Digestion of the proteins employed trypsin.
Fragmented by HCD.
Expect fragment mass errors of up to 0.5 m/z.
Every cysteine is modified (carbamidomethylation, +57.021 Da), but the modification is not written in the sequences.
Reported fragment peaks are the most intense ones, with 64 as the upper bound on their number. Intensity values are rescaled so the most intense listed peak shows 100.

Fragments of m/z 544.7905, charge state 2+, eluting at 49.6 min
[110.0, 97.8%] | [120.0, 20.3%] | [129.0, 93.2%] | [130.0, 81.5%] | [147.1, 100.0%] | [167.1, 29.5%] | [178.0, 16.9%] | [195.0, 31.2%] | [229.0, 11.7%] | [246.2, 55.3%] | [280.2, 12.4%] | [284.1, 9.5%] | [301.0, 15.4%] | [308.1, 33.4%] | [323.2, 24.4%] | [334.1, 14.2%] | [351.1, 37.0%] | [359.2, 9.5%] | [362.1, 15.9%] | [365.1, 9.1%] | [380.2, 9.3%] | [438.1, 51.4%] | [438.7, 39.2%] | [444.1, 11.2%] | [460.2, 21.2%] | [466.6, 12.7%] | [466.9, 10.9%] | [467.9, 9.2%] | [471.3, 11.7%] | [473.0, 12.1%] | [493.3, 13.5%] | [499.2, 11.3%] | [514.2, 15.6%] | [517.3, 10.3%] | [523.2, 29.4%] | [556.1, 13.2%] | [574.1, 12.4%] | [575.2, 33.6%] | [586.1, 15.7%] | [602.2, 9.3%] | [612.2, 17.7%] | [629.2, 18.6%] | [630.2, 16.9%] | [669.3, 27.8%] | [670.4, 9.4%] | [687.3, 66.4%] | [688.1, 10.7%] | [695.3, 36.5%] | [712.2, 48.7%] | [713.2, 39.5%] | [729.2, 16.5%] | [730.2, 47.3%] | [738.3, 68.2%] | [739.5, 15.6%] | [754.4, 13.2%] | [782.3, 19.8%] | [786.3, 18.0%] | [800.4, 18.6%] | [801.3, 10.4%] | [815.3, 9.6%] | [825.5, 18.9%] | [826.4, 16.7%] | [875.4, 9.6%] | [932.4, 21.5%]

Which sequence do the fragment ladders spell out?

A precursor at m/z 544.7905 with charge 2+ means a neutral mass of 1087.566 Da.

With water plus a proton (19.018) as the starting point, the y ladder from the C-terminus reads:
y1 147.1: +128.1 = K/Q
y2 246.2: +99.1 = V
y3 359.2: +113.0 = L/I
y4 460.2: +101.0 = T
y5 575.2: +115.0 = D
y6 738.3: +163.1 = Y
y7 875.4: +137.1 = H
y8 932.4: +57.0 = G
MH+ exceeds the last y ion by 156.2, corresponding to a gap that fits R, or G + V (order open)

b ions, from the N-terminus, starting at a proton (1.007):
b 351.1: +350.1 = residues not identified by this step
b 514.2: +163.1 = Y
b 629.2: +115.0 = D
b 730.2: +101.0 = T
Delta mass, final b ion to full peptide (MH+ minus water): 340.4 = residues not identified by this step

Reading, N- to C-terminus: [gap 156.2]GHYDTLV(K/Q) (unresolved stretches are given as masses). I and L are not distinguished.

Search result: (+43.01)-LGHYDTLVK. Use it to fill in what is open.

The gap of 156.2 is (+43.01)-L, calculated 156.090.
The whole peptide comes to 1087.566 Da, against 1087.566 measured.

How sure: 0.90
Ions assigned: 147.1 is y1 +K; 246.2 is y2 +V; 359.2 is y3 +L; 460.2 is y4 +T; 575.2 is y5 +D; 738.3 is y6 +Y; 875.4 is y7 +H; 438.1 is y7^2; 932.4 is y8 +G; 466.9 is y8^2; 351.1 is b3 +(+43.01)-LGH; 514.2 is b4 +Y; 629.2 is b5 +D; 730.2 is b6 +T; 712.2 is b6-H2O; 129.0 is a1; 323.2 is a3; 110.0 is imm H; 739.5 is y6 M+1